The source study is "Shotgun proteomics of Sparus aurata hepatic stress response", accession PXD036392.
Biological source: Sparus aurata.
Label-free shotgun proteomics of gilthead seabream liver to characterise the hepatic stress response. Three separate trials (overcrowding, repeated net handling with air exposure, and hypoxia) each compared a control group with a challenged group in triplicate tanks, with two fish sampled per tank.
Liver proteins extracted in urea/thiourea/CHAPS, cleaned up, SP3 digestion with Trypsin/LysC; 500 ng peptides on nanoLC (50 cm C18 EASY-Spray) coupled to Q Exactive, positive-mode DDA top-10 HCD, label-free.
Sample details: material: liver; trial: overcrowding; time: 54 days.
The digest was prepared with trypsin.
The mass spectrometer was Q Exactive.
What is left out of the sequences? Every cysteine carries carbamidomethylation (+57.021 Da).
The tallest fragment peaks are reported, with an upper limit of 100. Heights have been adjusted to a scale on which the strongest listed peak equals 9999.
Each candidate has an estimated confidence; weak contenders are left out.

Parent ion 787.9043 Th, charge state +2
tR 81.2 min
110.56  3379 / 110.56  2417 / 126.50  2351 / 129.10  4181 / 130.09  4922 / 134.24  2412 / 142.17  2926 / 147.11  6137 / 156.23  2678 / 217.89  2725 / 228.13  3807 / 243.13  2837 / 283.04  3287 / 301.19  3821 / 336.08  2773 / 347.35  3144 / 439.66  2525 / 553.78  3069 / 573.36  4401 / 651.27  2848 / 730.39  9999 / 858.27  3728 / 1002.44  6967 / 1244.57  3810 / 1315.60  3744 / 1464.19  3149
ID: DTRESLNADLEALK, probability 90%
Precursor mass error: -0.5 ppm; Intensity explained: 52%; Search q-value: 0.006; Source protein: Apolipoprotein A-Ib (apoa1b, A0A671TGB2); Residues: 101-114; Taxon: Sparus aurata; Neutral mass: 1573.794 Da; Residues the ladder does not order: T2-D9, L10-E11
Identified fragments: 129.10 is y1-18; 130.09 is y1-17; 147.11 is y1; 228.13 is int. LN; 243.13 is int. LE; 573.36 is y5; 730.39 is y13^2; 1002.44 is b9; 1244.57 is b11; 1315.60 is b12